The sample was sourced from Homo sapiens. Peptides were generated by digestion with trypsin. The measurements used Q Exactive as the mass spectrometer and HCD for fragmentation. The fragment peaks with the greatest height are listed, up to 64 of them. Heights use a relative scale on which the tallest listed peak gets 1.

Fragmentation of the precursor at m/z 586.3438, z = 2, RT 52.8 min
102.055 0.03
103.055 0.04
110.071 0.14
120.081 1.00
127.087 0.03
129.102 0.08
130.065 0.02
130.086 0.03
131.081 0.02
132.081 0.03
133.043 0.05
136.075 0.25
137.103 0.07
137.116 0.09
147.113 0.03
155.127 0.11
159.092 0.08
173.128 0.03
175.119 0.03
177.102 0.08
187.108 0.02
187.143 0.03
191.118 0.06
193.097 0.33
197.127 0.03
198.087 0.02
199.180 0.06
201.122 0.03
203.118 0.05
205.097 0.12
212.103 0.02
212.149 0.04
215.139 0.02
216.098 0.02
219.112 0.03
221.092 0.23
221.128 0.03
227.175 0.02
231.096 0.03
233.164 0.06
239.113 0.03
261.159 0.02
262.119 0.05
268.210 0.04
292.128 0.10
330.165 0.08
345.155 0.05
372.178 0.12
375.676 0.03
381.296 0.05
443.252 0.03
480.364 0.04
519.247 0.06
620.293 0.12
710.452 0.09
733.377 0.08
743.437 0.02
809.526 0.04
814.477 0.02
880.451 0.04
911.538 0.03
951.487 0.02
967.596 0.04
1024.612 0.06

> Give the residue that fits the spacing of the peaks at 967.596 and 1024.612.
Gap 57.016: glycine (G), residue mass 57.021.

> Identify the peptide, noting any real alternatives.
1. FGGTVTEVLLK(+8), confident, 99%

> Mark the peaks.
[(102.06, "E immonium"), (120.08, "F immonium"), (137.12, "y1-H2O"), (155.13, "y1"), (177.10, "a2"), (198.09, "GGT-H2O internal"), (205.10, "b2"), (216.10, "GGT internal"), (262.12, "b3"), (268.21, "y2"), (330.17, "VTE internal"), (345.16, "b4-H2O"), (381.30, "y3"), (443.25, "TEVL internal"), (480.36, "y4"), (710.45, "y6"), (809.53, "y7"), (967.60, "y9"), (1024.61, "y10")]